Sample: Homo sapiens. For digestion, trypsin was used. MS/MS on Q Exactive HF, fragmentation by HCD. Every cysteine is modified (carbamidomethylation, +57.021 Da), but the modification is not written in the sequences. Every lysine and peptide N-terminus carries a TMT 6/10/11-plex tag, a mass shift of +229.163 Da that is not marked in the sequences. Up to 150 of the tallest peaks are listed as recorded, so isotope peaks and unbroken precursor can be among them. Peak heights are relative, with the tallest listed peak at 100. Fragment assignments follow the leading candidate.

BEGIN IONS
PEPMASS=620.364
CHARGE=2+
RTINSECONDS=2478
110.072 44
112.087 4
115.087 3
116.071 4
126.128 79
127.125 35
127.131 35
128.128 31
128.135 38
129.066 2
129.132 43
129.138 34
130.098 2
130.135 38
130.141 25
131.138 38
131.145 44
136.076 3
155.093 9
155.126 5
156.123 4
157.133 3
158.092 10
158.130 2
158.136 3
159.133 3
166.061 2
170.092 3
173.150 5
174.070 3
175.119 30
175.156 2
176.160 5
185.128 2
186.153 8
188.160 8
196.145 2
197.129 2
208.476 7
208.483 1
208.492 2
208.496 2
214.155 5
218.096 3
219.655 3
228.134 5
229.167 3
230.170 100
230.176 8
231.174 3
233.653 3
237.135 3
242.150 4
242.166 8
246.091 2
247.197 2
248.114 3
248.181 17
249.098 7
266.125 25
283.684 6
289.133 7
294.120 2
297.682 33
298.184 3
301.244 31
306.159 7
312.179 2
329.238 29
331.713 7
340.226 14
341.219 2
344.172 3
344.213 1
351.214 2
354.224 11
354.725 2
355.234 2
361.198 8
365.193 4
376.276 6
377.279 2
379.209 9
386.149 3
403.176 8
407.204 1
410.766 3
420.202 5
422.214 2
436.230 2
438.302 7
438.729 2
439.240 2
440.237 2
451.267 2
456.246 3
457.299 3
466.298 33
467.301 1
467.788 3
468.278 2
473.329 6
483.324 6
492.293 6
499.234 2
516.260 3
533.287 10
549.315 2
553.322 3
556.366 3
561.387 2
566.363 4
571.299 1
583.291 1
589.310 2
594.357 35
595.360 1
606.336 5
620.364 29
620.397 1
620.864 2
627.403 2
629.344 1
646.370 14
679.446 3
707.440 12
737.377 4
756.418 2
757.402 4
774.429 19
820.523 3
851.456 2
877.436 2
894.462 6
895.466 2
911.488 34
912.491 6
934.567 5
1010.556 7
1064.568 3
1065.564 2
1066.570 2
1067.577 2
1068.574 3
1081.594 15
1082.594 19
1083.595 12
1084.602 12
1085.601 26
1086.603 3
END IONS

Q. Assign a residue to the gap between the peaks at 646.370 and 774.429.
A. Delta = 128.059; match: glutamine (Q) (residue mass 128.059).

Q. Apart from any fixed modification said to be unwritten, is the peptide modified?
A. Modifications to report: none.

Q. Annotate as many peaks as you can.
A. 175.119 y1+ +R; 306.159 y2+ +M; 420.202 y3+ +N; 533.287 y4+ +L; 646.370 y5+ +I; 774.429 y6+ +Q; 911.488 y7+ +H; 456.246 y7++; 329.238 b1+ +V; 466.298 b2+ +H; 594.357 b3+ +Q; 707.440 b4+ +I; 354.224 b4++; 820.523 b5+ +L; 410.766 b5++; 934.567 b6+ +N; 467.788 b6++; 158.092 y1-NH3+; 289.133 y2-NH3+; 403.176 y3-NH3+; 516.260 y4-NH3+; 629.344 y5-NH3+; 757.402 y6-NH3+; 379.209 y6-NH3++; 894.462 y7-NH3+; 301.244 a1+; 438.302 a2+; 566.363 a3+; 679.446 a4+; 620.364 p++; 214.155 internal QI-CO; 218.096 internal NM-CO; 228.134 internal LN; 242.150 internal QI; 246.091 internal NM; 266.125 internal HQ; 341.219 internal ILN; 355.234 internal QIL; 492.293 internal HQIL; 110.072 Imm-H; 112.087 Imm-R-NH3; 230.170 intact tag; 126.128 tag reporter; 127.125 tag reporter; 127.131 tag reporter; 128.128 tag reporter; 128.135 tag reporter; 129.132 tag reporter; 129.138 tag reporter; 130.135 tag reporter; 130.141 tag reporter; 131.138 tag reporter; 131.145 tag reporter; 231.174 intact tag M+1; 354.725 b4++ M+1; 467.301 b2+ M+1; 595.360 b3+ M+1; 620.864 p++ M+1; 895.466 y7-NH3+ M+1; 912.491 y7+ M+1

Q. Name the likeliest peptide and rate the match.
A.
1. VHQILNMR - confident

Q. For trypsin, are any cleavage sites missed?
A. Count: 0.

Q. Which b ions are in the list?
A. b1, b2, b3, b4, b5 and b6.

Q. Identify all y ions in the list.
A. y1, y2, y3, y4, y5, y6 and y7.

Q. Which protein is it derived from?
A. Beta-catenin-like protein 1 (CTNNBL1, Q8WYA6), residues 515 to 522.